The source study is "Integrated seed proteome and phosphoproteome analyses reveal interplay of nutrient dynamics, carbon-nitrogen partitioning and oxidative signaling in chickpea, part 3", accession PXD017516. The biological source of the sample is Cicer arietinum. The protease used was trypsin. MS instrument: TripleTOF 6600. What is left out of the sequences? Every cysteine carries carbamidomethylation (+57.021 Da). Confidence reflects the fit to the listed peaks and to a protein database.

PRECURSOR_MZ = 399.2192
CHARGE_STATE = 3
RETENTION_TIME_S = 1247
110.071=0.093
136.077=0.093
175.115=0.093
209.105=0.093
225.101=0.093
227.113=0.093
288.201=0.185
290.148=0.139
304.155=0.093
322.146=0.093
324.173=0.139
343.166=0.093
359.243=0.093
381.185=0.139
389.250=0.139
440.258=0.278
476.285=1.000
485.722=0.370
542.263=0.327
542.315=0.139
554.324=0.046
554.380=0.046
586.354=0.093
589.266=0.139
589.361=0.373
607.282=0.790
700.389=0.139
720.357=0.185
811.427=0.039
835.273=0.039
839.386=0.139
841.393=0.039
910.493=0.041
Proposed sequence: SHVGPEISTIR
Conf.: 99%
Alternatives: none close
Calculated monoisotopic mass: 1194.6357 Da
Precursor mass error: +0.1 ppm
Intensity explained: 58%
Bond coverage: 7 of 10
From protein: Ribonuclease J-like isoform X1 (LOC101497952, A0A1S2Y7H8)
Organism: Cicer arietinum
Residues whose order the peaks leave open: S1-H2, P5-E6, I10-R11
Peak annotations:
imm(H)	110.07
b2	225.10
y2	288.20
b3	324.17
b4	381.19
y3	389.25
y4	476.29
b6-H2O	589.27
y5	589.36
b6	607.28
y6-H2O	700.39
b7	720.36